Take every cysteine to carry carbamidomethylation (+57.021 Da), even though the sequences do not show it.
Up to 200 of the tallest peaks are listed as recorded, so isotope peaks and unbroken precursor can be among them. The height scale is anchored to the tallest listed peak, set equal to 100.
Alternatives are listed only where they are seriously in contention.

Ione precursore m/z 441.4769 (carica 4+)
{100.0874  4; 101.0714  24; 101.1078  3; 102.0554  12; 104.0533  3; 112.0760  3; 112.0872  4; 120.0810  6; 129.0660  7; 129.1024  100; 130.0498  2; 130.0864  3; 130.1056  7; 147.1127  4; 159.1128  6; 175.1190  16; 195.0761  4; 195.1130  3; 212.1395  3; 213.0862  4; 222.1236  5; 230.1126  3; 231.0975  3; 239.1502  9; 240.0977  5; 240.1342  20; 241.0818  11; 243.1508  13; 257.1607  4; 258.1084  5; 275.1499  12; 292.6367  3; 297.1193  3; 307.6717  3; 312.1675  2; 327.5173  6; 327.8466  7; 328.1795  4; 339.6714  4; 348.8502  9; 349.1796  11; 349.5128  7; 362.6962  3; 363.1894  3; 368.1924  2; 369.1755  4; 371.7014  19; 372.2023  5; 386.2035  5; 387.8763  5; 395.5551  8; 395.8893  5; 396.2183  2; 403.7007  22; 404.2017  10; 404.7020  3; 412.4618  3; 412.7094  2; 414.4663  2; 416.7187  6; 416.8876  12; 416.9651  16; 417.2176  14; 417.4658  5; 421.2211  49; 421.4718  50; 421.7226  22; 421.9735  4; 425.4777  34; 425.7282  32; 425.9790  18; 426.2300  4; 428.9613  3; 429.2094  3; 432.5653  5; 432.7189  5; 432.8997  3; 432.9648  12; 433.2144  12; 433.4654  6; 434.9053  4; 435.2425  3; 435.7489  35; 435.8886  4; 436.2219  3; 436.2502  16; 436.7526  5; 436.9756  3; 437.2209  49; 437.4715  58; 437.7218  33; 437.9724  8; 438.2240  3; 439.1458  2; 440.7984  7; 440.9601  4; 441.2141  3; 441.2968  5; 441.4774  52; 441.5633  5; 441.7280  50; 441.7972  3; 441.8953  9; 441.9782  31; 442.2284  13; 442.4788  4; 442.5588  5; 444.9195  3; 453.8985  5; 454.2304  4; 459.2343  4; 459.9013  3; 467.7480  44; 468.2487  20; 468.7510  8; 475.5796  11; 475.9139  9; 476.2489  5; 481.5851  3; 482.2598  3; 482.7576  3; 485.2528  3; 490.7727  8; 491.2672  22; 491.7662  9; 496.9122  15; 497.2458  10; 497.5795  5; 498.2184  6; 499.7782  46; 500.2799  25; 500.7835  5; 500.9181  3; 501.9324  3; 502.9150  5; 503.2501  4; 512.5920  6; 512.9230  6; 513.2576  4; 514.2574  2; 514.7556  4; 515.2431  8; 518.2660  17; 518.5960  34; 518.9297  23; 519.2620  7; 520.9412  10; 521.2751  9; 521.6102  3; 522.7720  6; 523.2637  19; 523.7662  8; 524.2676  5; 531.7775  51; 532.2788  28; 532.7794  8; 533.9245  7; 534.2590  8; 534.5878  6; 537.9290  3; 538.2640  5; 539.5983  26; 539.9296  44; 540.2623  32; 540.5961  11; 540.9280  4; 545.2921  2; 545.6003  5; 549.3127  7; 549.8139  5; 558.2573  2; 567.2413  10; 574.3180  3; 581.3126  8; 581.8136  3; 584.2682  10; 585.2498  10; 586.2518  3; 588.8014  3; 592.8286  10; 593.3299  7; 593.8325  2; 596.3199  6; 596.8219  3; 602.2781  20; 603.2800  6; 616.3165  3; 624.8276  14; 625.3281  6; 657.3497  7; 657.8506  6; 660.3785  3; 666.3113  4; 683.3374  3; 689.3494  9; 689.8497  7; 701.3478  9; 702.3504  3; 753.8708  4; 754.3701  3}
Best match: KQEESVQKQEAM[Oxidation]RR
Certainty: confident
Close rivals: none
Modifications: oxidation on M12
Formula: C70H123N25O26S
Precursor error: -0.4 ppm
Intensity explained: 54%
Observed mass: 1761.878 Da
Stretches of unproven order: A11-R13
Interpreted peaks:
| m/z | ion |
|---|---|
| 101.07 | imm(Q) |
| 101.11 | a1 |
| 102.06 | imm(E) |
| 104.05 | imm(M) |
| 112.09 | imm(R-NH3) |
| 120.08 | b2-H2O^2 |
| 175.12 | y1 |
| 239.15 | b2-H2O |
| 240.13 | b2-NH3 |
| 243.15 | y4-CH4SO^2 |
| 257.16 | b2 |
| 275.15 | y4^2 |
| 292.64 | b5-H2O^2 |
| 307.67 | y5-CH4SO^2 |
| 312.17 | y7^3 |
| 339.67 | y5^2 |
| 368.19 | b3-H2O |
| 369.18 | b3-NH3 |
| 371.70 | y6-CH4SO^2 |
| 372.20 | y6-CH4SO^2 M+1 |
| 386.20 | b3 |
| 387.88 | y9^3 |
| 403.70 | y6^2 |
| 404.20 | y6^2 M+1 |
| 404.70 | y6^2 M+2 |
| 416.89 | y10^3 |
| 425.48 | p-CH4SO^4 |
| 425.73 | p-CH4SO^4 M+1 |
| 425.98 | p-CH4SO^4 M+2 |
| 426.23 | p-CH4SO^4 M+3 |
| 435.75 | y7-CH4SO^2 |
| 436.25 | y7-CH4SO^2 M+1 |
| 436.75 | y7-CH4SO^2 M+2 |
| 436.98 | p-H2O^4 |
| 437.22 | p-NH3^4 |
| 437.47 | p-NH3^4 M+1 |
| 437.72 | p-NH3^4 M+2 |
| 437.97 | p-NH3^4 M+3 |
| 441.48 | p^4 |
| 441.73 | p^4 M+1 |
| 441.98 | p^4 M+2 |
| 442.23 | p^4 M+3 |
| 459.23 | y7-NH3^2 |
| 459.90 | y11^3 |
| 467.75 | y7^2 |
| 468.25 | y7^2 M+1 |
| 468.75 | y7^2 M+2 |
| 498.22 | b4-NH3 |
| 499.78 | y8-CH4SO^2 |
| 500.28 | y8-CH4SO^2 M+1 |
| 500.78 | y8-CH4SO^2 M+2 |
| 502.92 | y12^3 |
| 503.25 | y12^3 M+1 |
| 515.24 | b4 |
| 522.77 | y8-H2O^2 |
| 523.26 | y8-NH3^2 |
| 523.77 | y8-NH3^2 M+1 |
| 524.27 | y8-NH3^2 M+2 |
| 531.78 | y8^2 |
| 532.28 | y8^2 M+1 |
| 532.78 | y8^2 M+2 |
| 545.60 | y13^3 |
| 549.31 | y9-CH4SO^2 |
| 549.81 | y9-CH4SO^2 M+1 |
| 581.31 | y9^2 |
| 581.81 | y9^2 M+1 |
| 584.27 | b5-H2O |
| 585.25 | b5-NH3 |
| 586.25 | b5-NH3 M+1 |
| 592.83 | y10-CH4SO^2 |
| 593.33 | y10-CH4SO^2 M+1 |
| 593.83 | y10-CH4SO^2 M+2 |
| 602.28 | b5 |
| 603.28 | b5 M+1 |
| 616.32 | y10-NH3^2 |
| 624.83 | y10^2 |
| 625.33 | y10^2 M+1 |
| 657.35 | y11-CH4SO^2 |
| 657.85 | y11-CH4SO^2 M+1 |
| 683.34 | b6-H2O |
| 689.35 | y11^2 |
| 689.85 | y11^2 M+1 |
| 701.35 | b6 |
| 702.35 | b6 M+1 |
| 753.87 | y12^2 |
| 754.37 | y12^2 M+1 |

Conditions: The sample comes from Homo sapiens. The peptides come from proteins digested with trypsin. Peptides were fragmented with HCD.